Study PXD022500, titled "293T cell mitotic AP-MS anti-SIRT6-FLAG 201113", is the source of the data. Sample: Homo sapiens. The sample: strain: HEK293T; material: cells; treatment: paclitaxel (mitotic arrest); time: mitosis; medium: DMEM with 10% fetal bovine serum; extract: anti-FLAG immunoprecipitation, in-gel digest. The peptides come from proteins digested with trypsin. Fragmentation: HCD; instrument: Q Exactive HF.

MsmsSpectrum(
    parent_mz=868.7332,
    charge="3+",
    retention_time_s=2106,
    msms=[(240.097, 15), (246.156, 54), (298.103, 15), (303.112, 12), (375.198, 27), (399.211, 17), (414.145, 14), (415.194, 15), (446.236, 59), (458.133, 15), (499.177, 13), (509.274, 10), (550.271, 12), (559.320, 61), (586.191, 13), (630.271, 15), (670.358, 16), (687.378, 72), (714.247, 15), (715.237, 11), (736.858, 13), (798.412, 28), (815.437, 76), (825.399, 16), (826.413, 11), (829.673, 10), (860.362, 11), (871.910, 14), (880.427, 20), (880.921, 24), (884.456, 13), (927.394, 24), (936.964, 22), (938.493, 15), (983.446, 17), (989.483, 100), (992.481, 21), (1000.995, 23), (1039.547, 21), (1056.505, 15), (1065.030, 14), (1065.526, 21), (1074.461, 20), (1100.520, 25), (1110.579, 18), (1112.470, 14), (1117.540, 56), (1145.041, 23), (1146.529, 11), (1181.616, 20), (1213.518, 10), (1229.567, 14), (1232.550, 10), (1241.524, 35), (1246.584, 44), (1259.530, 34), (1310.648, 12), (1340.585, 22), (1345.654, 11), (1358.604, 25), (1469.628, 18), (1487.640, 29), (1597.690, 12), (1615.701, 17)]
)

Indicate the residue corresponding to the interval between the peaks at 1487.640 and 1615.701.
That is a gap of 128.061, so it matches glutamine (Q) (residue mass 128.059).

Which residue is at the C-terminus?
Arginine, written R.

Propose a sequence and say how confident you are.
* EGEC(+57.02)QQLREEVEQC(+71.04)QQLAEAR 90%

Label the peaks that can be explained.
246.156	y2
298.103	b3-H2O
303.112	internal-QC(+71.04)
375.198	y3
415.194	internal-REE
446.236	y4
458.133	b4-H2O
550.271	y9-H2O++
559.320	y5
586.191	b5-H2O
630.271	b10++
670.358	y6-NH3
687.378	y6
714.247	b6-H2O
715.237	b6-NH3
798.412	y7-NH3
815.437	y7
871.910	y14-NH3++
880.427	y14++
880.921	y14++ isotope
936.964	y15++
989.483	y8
992.481	y16-NH3++
1000.995	y16++
1056.505	y17-NH3++
1065.030	y17++
1065.526	y17++ isotope
1100.520	y9-NH3
1112.470	b9-H2O
1117.540	y9
1145.041	y18++
1229.567	y10-NH3
1241.524	b10-H2O
1246.584	y10
1259.530	b10
1340.585	b11-H2O
1345.654	y11
1358.604	b11
1469.628	b12-H2O
1487.640	b12
1597.690	b13-H2O
1615.701	b13

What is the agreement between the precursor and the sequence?
+2.8 ppm, based on a calculated m/z of 868.7307.